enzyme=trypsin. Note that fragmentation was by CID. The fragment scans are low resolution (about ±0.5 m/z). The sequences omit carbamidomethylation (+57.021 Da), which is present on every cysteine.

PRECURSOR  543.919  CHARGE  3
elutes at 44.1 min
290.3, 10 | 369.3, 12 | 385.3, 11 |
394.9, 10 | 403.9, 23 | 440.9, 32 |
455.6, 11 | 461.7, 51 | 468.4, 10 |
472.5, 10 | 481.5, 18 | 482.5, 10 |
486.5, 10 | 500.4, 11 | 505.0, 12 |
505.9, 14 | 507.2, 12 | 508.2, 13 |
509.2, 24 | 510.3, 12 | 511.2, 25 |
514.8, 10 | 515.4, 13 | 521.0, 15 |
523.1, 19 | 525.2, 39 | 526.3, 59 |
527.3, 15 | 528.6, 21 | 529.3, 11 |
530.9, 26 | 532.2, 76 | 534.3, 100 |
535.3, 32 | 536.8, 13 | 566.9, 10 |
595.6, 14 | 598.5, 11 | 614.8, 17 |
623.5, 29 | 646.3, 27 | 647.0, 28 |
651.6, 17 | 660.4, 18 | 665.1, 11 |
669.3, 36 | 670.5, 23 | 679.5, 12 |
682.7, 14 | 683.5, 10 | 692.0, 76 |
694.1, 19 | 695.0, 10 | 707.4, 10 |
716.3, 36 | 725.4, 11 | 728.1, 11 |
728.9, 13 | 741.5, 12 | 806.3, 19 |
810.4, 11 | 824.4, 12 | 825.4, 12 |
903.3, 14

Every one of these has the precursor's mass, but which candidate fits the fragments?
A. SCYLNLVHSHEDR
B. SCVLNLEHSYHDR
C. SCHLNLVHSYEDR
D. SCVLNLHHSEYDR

Answer: C
Matching the b and y ions to the spectrum gives 4 for A, 7 for B, 14 for C and 12 for D.

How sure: 99%
Fragment matches:
692.0: y11++
461.7: y11+++
525.2: b9++
669.3: y5
623.5: y10++
403.9: y6++ or b7-H2O++
806.3: y6
481.5: b8++
824.4: b7
725.4: b6
566.9: y9++
290.3: y2